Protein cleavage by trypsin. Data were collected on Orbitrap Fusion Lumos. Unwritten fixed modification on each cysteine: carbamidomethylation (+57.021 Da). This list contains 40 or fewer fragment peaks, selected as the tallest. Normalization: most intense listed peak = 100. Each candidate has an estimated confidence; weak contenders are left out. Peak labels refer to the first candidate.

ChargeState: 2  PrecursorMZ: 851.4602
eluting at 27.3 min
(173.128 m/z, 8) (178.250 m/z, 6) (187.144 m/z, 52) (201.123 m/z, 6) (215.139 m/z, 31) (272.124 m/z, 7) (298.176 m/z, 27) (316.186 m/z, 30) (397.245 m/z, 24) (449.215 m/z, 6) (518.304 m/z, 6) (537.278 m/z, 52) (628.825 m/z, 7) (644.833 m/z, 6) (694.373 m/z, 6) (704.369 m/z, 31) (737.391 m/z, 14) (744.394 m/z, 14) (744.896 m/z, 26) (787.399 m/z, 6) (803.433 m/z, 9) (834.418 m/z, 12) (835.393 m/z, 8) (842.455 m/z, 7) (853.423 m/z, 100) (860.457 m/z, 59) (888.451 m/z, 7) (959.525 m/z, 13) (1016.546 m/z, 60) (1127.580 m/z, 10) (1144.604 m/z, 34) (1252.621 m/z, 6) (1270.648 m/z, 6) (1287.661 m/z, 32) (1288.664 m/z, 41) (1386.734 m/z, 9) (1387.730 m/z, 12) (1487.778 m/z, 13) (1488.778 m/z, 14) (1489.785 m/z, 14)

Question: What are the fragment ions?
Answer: {"y4": 518.304, "y6": 704.369, "y7": 803.433, "y8": 860.457, "y9": 959.525, "y10": 1016.546, "y11": 1144.604, "y12": 1287.661, "y13": 1386.734, "y14": 1487.778, "y14++": 744.394, "b2": 215.139, "b3": 316.186, "b8": 842.455, "y11-NH3": 1127.580, "b3-H2O": 298.176, "b4-H2O": 397.245, "a2": 187.144, "internal TV-CO": 173.128, "internal TV": 201.123, "internal E[+14.0157]Q": 272.124, "y12 13C": 1288.664, "y13 13C": 1387.730, "y14 13C": 1488.778, "y14 13C2": 1489.785}

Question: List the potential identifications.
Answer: TITVE[+14.0157]QGVGVGETNRK - highly likely, 90%

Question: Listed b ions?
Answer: b2, b3 and b8.

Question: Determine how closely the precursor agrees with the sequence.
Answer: Computed m/z 851.4601, giving +0.1 ppm error.